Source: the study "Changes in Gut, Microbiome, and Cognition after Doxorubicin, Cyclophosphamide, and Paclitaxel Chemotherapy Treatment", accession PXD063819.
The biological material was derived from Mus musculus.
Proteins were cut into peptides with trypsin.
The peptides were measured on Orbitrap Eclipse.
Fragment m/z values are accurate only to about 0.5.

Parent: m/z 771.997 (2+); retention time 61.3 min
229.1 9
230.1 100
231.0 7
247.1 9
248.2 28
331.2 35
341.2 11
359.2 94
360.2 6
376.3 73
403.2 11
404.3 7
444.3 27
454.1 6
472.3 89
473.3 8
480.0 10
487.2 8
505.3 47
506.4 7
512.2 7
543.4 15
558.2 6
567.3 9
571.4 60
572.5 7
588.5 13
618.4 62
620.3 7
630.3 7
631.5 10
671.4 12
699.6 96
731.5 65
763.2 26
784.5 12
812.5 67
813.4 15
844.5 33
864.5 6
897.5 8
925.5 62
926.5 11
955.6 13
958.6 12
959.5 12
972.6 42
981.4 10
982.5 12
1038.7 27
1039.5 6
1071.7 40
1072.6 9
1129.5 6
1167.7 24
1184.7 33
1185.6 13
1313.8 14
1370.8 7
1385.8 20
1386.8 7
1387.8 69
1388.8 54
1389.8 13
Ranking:
- [TMT6plex]-EIVQLLLEK[TMT6plex] (confidence 99%)
Bond coverage: 8 of 8; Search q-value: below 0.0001; Observed mass: 1541.979 Da; Residues whose order the peaks leave open: none
Assigned peaks:
ion	m/z
a1	331.2
b1	359.2
b1 isotope	360.2
y1	376.3
a2	444.3
b2	472.3
b2 isotope	473.3
y2	505.3
y2 isotope	506.4
a3	543.4
b3	571.4
b3 isotope	572.5
y3	618.4
a4	671.4
y4	731.5
prec-H2O 2+	763.2
a5	784.5
b5	812.5
b5 isotope	813.4
y5	844.5
a6	897.5
b6	925.5
b6 isotope	926.5
y6-NH3	955.6
y6	972.6
b7	1038.7
b7 isotope	1039.5
y7	1071.7
y7 isotope	1072.6
b8	1167.7
y8	1184.7
y8 isotope	1185.6